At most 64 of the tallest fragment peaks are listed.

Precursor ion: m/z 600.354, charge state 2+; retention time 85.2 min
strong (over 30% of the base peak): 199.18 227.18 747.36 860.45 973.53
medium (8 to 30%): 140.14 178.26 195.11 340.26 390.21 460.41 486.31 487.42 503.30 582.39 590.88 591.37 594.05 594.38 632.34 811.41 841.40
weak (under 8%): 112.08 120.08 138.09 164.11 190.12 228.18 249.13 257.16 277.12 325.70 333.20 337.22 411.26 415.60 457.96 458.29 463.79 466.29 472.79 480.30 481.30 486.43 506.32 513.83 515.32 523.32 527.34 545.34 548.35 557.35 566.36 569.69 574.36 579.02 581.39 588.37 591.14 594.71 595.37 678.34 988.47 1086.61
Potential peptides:
#1 LIIIDELGRGT, 0.90
#2 LILIDELGRGT, 0.10
Modifications: none; Elemental formula: C53H94N14O17; Calculated mass: 1198.6921 Da; Share of listed intensity explained: 54%; Bonds covered: 7 of 10; Observed mass: 1198.693 Da; Residues whose order the peaks leave open: G8-T11
Fragment assignments for the leading candidate: 973.53 = y9, 199.18 = a2, 860.45 = y8, 747.36 = y7, 227.18 = b2, 632.34 = y6, 340.26 = b3, 503.30 = y5, 390.21 = y4, 1086.61 = y10

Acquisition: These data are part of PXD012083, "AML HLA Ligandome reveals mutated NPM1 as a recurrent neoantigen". The sample comes from Homo sapiens. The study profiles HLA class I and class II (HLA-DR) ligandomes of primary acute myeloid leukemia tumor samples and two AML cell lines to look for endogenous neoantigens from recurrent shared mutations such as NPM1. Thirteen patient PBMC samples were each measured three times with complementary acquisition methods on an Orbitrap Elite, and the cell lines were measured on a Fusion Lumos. Conditions of this sample: clinical group: acute myeloid leukemia; extract: HLA-bound peptides (immunoprecipitation). The analysis was done without digesting the sample with a protease. Peptides were fragmented with HCD.